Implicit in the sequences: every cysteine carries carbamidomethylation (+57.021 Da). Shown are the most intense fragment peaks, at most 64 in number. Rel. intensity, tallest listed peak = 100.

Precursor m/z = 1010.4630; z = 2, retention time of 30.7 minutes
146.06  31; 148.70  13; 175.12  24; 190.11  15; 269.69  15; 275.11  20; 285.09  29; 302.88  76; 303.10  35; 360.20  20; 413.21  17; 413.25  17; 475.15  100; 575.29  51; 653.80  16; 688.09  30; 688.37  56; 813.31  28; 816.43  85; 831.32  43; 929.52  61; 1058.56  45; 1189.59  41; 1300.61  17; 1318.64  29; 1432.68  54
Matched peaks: [(175.12, "y1 +R"), (360.20, "y3 +AN"), (575.29, "y5 +SQ"), (688.37, "y6 +L"), (816.43, "y7 +Q"), (929.52, "y8 +I"), (1058.56, "y9 +E"), (1189.59, "y10 +M"), (1318.64, "y11 +E"), (1432.68, "y12 +N"), (303.10, "b2 +[+26.0157]-M[+15.9949]E"), (475.15, "b4 +GD"), (831.32, "b7 +LNE"), (285.09, "b2-18"), (813.31, "b7-18"), (146.06, "a1"), (275.11, "a2")]
Proposed peptide: [+26.0157]-M[+15.9949]EGDLNEMEIQLSQANR, moderate
Neutral mass: 2018.911 Da

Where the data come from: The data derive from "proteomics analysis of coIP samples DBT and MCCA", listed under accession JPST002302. Taxon: Mus musculus. Peptides were generated by digestion with trypsin. These are HCD spectra acquired on Q Exactive.